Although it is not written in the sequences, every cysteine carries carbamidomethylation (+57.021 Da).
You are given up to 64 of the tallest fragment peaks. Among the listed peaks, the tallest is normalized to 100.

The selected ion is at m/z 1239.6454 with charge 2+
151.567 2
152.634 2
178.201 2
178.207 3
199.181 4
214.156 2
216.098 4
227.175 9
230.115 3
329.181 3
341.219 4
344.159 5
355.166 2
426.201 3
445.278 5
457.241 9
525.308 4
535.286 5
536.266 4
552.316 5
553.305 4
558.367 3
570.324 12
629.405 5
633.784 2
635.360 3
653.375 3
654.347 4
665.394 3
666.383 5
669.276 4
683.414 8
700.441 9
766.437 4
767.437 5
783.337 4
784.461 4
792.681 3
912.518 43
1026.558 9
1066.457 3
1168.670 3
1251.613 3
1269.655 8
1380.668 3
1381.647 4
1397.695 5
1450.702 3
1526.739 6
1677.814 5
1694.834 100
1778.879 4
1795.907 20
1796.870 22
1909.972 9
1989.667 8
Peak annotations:
mz,ion
445.278,y4
558.367,y5 +I
629.405,y6 +A
700.441,y7 +A
912.518,y9 +PD
1026.558,y10 +N
1269.655,y12 +NE
1397.695,y13 +Q
1526.739,y14 +E
1694.834,y16 +PA
1795.907,y17 +T
227.175,b2 +LL
341.219,b3 +N
570.324,b5 +TQ
683.414,b6 +I
784.461,b7 +T
1778.879,b16
1251.613,y12-H2O
1380.668,y13-NH3
1677.814,y16-NH3
552.316,b5-H2O
553.305,b5-NH3
665.394,b6-H2O
666.383,b6-NH3
766.437,b7-H2O
767.437,b7-NH3
199.181,a2
216.098,int(NT)
230.115,int(TQ)
329.181,int(LNT)
344.159,int(NTQ)
426.201,int(PAEQ)
457.241,int(LNTQ)
Putative IDs:
- LLNTQITPAEQNENPDAAIQAVK | 0.99
Modifications: none; Elemental formula: C106H176N30O38; Mass error: +0.0 ppm

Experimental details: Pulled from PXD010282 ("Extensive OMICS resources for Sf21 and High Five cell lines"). Organisms in this study: Spodoptera frugiperda and Trichoplusia ni. The sample: strain: High Five; material: cells; extract: tryptic peptides, high pH reversed-phase prefractionated; method: MaxQuant Andromeda peak list, HCD FTMS. The enzyme used for digestion was trypsin. Where isotope peaks gave a fragment's charge, it was converted to its singly charged m/z.